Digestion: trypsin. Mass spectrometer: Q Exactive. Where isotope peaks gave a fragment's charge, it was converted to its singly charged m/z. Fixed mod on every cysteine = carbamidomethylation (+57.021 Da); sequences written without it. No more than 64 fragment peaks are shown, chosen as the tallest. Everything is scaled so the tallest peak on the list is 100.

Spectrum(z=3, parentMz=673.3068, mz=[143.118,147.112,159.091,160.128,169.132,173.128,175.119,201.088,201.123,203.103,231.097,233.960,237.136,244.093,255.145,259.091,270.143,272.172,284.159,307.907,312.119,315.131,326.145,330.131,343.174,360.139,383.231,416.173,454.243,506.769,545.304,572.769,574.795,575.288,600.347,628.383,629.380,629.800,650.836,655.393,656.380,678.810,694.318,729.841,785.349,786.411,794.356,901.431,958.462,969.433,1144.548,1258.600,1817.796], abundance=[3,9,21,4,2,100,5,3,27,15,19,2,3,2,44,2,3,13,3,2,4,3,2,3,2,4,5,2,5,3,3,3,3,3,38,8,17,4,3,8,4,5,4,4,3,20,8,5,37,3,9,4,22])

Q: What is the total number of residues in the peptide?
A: Length: 18 residues.

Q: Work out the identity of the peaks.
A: [(147.112, "y1"), (159.091, "Imm-W"), (173.128, "a2"), (201.088, "internal EA"), (201.123, "b2"), (203.103, "internal TE-CO"), (231.097, "internal TE"), (244.093, "internal EN"), (259.091, "internal EE"), (284.159, "b3-H2O"), (312.119, "internal EEA-H2O"), (315.131, "internal AEN"), (326.145, "internal PNN"), (330.131, "internal EEA"), (360.139, "internal TEE"), (454.243, "internal PNNK"), (572.769, "y10^2+"), (600.347, "y5"), (629.800, "y11^2+"), (694.318, "y12^2+"), (729.841, "y13^2+"), (785.349, "y14-H2O^2+"), (786.411, "y7"), (794.356, "y14^2+"), (901.431, "y8"), (958.462, "y9"), (1144.548, "y10"), (1258.600, "y11"), (1817.796, "y16")]

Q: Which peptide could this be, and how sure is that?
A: SLTEEAENWGDGEPNNKK
Match confidence: confident

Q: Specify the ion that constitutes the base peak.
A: The peak at m/z 173.128 comes from a2, that is, the first 2 residues (SL), charge 1+, minus CO.

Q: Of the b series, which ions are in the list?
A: b2.

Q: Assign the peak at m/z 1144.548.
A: The signal at m/z 1144.548 is annotated y10: the last 10 residues (WGDGEPNNKK), charge 1+.